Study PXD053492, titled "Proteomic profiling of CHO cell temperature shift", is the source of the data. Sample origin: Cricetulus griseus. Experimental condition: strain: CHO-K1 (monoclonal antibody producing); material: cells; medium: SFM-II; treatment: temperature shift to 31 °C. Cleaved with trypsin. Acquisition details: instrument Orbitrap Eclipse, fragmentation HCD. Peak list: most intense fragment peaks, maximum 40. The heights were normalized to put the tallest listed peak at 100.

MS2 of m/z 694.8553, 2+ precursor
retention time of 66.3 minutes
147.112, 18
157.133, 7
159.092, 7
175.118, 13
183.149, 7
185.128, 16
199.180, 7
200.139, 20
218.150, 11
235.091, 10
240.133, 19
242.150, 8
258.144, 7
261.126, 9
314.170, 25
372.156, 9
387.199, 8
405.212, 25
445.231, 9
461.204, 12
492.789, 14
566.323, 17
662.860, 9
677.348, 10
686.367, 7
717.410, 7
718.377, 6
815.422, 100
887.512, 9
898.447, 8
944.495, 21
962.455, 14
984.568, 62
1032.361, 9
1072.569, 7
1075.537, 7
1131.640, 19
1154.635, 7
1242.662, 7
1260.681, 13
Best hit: IAELM[Oxidation]PGASGAEVK 90%
PTMs: oxidation on M5
Monoisotopic mass: 1387.7017 Da
Intensity explained: 36%
Backbone bonds with an ion: 6 of 13
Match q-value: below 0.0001
Stretches of unproven order: I1-A2, G7-V13
Identified fragments: y_1+ at 147.112, a_2+ at 157.133, b_2+ at 185.128, b_3+ at 314.170, int AELM[Oxidation] at 461.204, precursor-CH4SO++ at 662.860, y_8+ at 718.377, y_9+ at 815.422, y_10+ at 962.455, y_11+ at 1075.537
Probable second peptide in the scan: KEFPGLAEVTVAK/2 at m/z 694.89, with y_2+ at 218.150, b_2+ at 258.144, b_3+ at 405.212, y_7+ at 717.410, y_9+ at 887.512, y_10+ at 984.568, b_10+ at 1072.569, y_11+ at 1131.640, b_12+ at 1242.662, y_12+ at 1260.681